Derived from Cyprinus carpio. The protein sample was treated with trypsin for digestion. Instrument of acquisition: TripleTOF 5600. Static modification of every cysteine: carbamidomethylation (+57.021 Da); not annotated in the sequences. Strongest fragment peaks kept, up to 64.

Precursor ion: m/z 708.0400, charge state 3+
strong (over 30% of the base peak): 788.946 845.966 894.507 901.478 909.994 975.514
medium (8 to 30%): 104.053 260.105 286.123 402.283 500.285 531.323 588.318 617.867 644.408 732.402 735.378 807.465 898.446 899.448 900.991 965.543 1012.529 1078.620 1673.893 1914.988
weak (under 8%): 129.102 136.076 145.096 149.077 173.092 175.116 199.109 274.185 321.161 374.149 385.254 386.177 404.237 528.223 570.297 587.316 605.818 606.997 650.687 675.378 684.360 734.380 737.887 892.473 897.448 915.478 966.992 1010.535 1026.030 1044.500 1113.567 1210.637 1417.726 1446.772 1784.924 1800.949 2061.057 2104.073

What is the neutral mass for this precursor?
The value is 2121.098 Da, the product of (m/z − 1.00728) and 3.

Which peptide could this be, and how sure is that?
- ATMQNLNDRLASYLEKVR (0.99)

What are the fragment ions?
y1: 175.116
y2: 274.185
y3: 402.283
y4: 531.323
y5: 644.408
y6: 807.465
y6²⁺: 404.237
y7: 894.507
y8: 965.543
y9: 1078.620
y10²⁺: 617.867
y11²⁺: 675.378
y12²⁺: 732.402
y13²⁺: 788.946
y14²⁺: 845.966
y15²⁺: 909.994
y15³⁺: 606.997
y16²⁺: 975.514
y17²⁺: 1026.030
y17³⁺: 684.360
b2: 173.092
b9: 1044.500
y3-NH3: 385.254
y12-NH3: 1446.772
y14-NH3: 1673.893
y15-H2O: 1800.949
y15-H2O²⁺: 900.991
y15-NH3²⁺: 901.478
y16-NH3²⁺: 966.992
b3-H2O: 286.123
b5-H2O: 528.223
a2: 145.096
int. MQ: 260.105
int. MQN: 374.149
int. NDR: 386.177
imm M: 104.053
imm Y: 136.076